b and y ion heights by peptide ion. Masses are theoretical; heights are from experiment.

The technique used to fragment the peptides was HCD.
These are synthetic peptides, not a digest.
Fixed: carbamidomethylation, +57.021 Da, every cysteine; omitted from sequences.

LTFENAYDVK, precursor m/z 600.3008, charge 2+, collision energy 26
> (147.113 : 10) (y1)
> (215.139 : 42) (b2)
> (246.181 : 7) (y2)
> (361.208 : 3) (y3)
> (493.235 : 23) (y8++)
> (524.271 : 9) (y4)
> (543.759 : 10) (y9++)
> (595.309 : 9) (y5)
> (709.352 : 30) (y6)
> (838.394 : 36) (y7)
> (839.393 : 11) (b7)
> (954.420 : 4) (b8)
> (985.463 : 100) (y8)
> (1053.489 : 3) (b9)
> (1086.510 : 30) (y9)

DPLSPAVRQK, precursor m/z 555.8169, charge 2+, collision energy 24
> (213.087 : 7) (b2)
> (326.171 : 14) (b3)
> (349.719 : 5) (y6++)
> (393.235 : 7) (y7++)
> (413.203 : 27) (b4)
> (449.777 : 7) (y8++)
> (498.303 : 100) (y9++)
> (698.431 : 52) (y6)
> (785.463 : 25) (y7)
> (898.547 : 5) (y8)

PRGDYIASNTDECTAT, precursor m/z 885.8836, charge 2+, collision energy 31
> (120.066 : 9) (y1)
> (191.103 : 15) (y2)
> (254.161 : 14) (b2)
> (292.150 : 9) (y3)
> (426.210 : 30) (b4)
> (452.181 : 17) (y4)
> (487.738 : 6) (b9++)
> (538.262 : 15) (b10++)
> (581.224 : 3) (y5)
> (589.273 : 34) (b5)
> (595.775 : 53) (b11++)
> (660.297 : 73) (b12++)
> (702.357 : 100) (b6)
> (740.312 : 26) (b13++)
> (773.394 : 95) (b7)
> (790.836 : 17) (b14++)
> (826.354 : 7) (b15++)
> (860.426 : 35) (b8)
> (974.469 : 38) (b9)
> (1075.517 : 22) (b10)
> (1190.544 : 57) (b11)
> (1319.586 : 68) (b12)
> (1479.617 : 11) (b13)

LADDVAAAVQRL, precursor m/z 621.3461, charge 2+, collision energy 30
> (132.102 : 2) (y1)
> (185.128 : 24) (b2)
> (288.203 : 5) (y2)
> (300.155 : 12) (b3)
> (415.182 : 27) (b4)
> (416.262 : 11) (y3)
> (514.251 : 9) (b5)
> (515.330 : 19) (y4)
> (585.288 : 4) (b6)
> (586.367 : 32) (y5)
> (656.325 : 3) (b7)
> (657.404 : 51) (y6)
> (727.362 : 2) (b8)
> (728.441 : 100) (y7)
> (827.510 : 17) (y8)
> (942.537 : 12) (y9)
> (1057.564 : 31) (y10)
> (1128.601 : 9) (y11)

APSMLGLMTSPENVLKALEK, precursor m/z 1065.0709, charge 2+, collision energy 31
> (147.113 : 23) (y1)
> (169.097 : 10) (b2)
> (256.129 : 33) (b3)
> (276.155 : 12) (y2)
> (387.170 : 38) (b4)
> (389.239 : 23) (y3)
> (460.277 : 50) (y4)
> (500.254 : 38) (b5)
> (557.275 : 33) (b6)
> (588.372 : 46) (y5)
> (670.359 : 60) (b7)
> (701.456 : 29) (y6)
> (800.524 : 8) (y7)
> (801.400 : 42) (b8)
> (815.448 : 21) (y15++)
> (870.955 : 10) (b17++)
> (871.990 : 12) (y16++)
> (902.447 : 19) (b9)
> (914.567 : 8) (y8)
> (927.497 : 10) (b18++)
> (937.510 : 10) (y17++)
> (1029.552 : 19) (y19++)
> (1140.662 : 90) (y10)
> (1227.694 : 87) (y11)
> (1328.742 : 100) (y12)
> (1459.782 : 94) (y13)
> (1572.867 : 12) (y14)
> (1629.888 : 48) (y15)

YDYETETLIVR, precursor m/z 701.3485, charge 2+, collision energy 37
> (175.119 : 35) (y1)
> (274.187 : 15) (y2)
> (279.098 : 59) (b2)
> (387.271 : 17) (y3)
> (442.161 : 6) (b3)
> (500.355 : 16) (y4)
> (571.203 : 1) (b4)
> (601.403 : 46) (y5)
> (730.446 : 33) (y6)
> (831.493 : 100) (y7)
> (960.536 : 50) (y8)
> (1123.599 : 40) (y9)
> (1238.626 : 19) (y10)

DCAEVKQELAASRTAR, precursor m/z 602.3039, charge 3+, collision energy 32
> (175.119 : 10) (y1)
> (276.065 : 38) (b2)
> (295.672 : 1) (y5++)
> (331.191 : 1) (y6++)
> (347.102 : 18) (b3)
> (347.204 : 2) (y3)
> (366.709 : 4) (y7++)
> (423.251 : 15) (y8++)
> (476.145 : 20) (b4)
> (487.773 : 11) (y9++)
> (551.802 : 43) (y10++)
> (575.213 : 3) (b5)
> (590.337 : 2) (y5)
> (615.849 : 91) (y11++)
> (661.374 : 2) (y6)
> (665.383 : 75) (y12++)
> (729.905 : 74) (y13++)
> (732.411 : 1) (y7)
> (765.423 : 100) (y14++)
> (815.896 : 2) (b15++)
> (960.409 : 3) (b8)